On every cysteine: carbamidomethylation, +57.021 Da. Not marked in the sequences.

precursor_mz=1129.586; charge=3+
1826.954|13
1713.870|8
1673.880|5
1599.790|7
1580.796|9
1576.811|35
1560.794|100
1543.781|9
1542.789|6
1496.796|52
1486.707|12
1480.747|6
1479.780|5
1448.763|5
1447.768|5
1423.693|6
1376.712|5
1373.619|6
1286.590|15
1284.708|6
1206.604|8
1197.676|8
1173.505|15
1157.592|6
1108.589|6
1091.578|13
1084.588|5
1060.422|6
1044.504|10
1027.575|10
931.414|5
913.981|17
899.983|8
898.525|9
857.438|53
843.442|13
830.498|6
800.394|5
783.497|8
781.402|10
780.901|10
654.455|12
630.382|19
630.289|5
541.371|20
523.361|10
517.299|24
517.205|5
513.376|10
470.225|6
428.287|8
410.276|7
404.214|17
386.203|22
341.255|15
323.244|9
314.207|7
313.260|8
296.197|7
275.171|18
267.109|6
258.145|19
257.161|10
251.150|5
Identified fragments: internal-HI 251.150 | y2-18 257.161 | y2-17 258.145 | internal-EH 267.109 | y2 275.171 | internal-LSI-18 296.197 | a3 313.260 | internal-LSI 314.207 | b3-18 323.244 | b3 341.255 | y3-18 386.203 | y3 404.214 | b4-18 410.276 | b4 428.287 | internal-PSGID 470.225 | a5 513.376 | internal-SYEH 517.205 | y4 517.299 | b5-18 523.361 | b5 541.371 | y5 630.382 | b6 654.455 | y14^2+ 780.901 | y14^2+ M+1 781.402 | b7 783.497 | y7 830.498 | b15^2+ 857.438 | b8 898.525 | b16^2+ 913.981 | b9 1027.575 | b10 1084.588 | y9 1091.578 | b11 1197.676 | y10 1206.604 | b12 1284.708 | y12 1376.712 | y25^2+ 1423.693 | b13 1447.768 | b13 M+1 1448.763 | y14-64 1496.796 | y14-18 1542.789 | y14-17 1543.781 | y14 1560.794 | b14 1576.811 | y15 1673.880 | b15 1713.870 | b16 1826.954
Suggested sequence: KVLSILEDEGLSYEHIPSGIDNM(+15.99)SIIIEQK (confidence 99%)
Chemical formula: C149H244N36O51S
Calculated monoisotopic mass: 3385.7327 Da
Intensity explained: 83%
Bond coverage: 22 of 29
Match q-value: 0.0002
Taxon: Acetivibrio thermocellus
Precursor neutral mass: 3385.736 Da

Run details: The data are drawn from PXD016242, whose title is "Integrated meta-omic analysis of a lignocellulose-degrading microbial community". Sample conditions: organism: SEM1b microbial consortium (Ruminiclostridium thermocellum, Coprothermobacter proteolyticus, Methanothermobacter thermautotrophicus and others); material: cells from culture; medium: spruce cellulose medium; time: 23 h. Digestion enzyme: trypsin. MS2 spectra: HCD, acquired on Q Exactive.